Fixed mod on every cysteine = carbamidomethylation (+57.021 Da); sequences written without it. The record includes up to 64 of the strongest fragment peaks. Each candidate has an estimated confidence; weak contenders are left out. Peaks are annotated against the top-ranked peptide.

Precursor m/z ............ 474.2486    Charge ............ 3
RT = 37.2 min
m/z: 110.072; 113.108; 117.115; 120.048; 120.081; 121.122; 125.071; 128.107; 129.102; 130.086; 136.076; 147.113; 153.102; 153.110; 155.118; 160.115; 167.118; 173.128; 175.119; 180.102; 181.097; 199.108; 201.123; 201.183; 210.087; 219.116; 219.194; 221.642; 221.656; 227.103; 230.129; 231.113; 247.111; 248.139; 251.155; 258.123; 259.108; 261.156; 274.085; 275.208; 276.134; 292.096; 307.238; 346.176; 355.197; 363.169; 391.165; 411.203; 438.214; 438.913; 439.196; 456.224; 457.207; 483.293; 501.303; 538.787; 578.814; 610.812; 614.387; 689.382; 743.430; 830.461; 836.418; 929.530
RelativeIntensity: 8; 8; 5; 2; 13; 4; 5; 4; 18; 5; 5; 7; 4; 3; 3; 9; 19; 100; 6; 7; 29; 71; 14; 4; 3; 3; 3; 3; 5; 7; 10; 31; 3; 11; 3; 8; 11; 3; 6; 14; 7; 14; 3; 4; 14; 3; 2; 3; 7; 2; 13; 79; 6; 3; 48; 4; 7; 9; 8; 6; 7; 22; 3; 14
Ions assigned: y1 (147.113) | y2 (275.208) | y4 (501.303) | y4^2 (251.155) | y5 (614.387) | y6 (743.430) | y7 (830.461) | y8 (929.530) | y9^2 (538.787) | y11^2 (610.812) | b2 (201.123) | y1-18 (129.102) | y1-17 (130.086) | y4-18 (483.293) | y11-64^2 (578.814) | a2 (173.128) | internal GSM[Oxidation]-18 (274.085) | internal GSM[Oxidation] (292.096) | internal PEK (355.197) | internal GSM[Oxidation]V (391.165)
Match: SLGSM[Oxidation]VSEIPEKK
Assignment confidence: 99%
Close rivals: n/a
Chemical formula: C60H105N15O22S
Calculated monoisotopic mass: 1419.7279 Da
Error: -2.8 ppm
Matched intensity: 42%
Bond coverage: 9 of 12
Neutral mass: 1419.724 Da

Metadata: organism=Homo sapiens. Sample conditions: material: kidney tissue; method: LC-MS/MS, Q Exactive HF. Fragmentation method: HCD.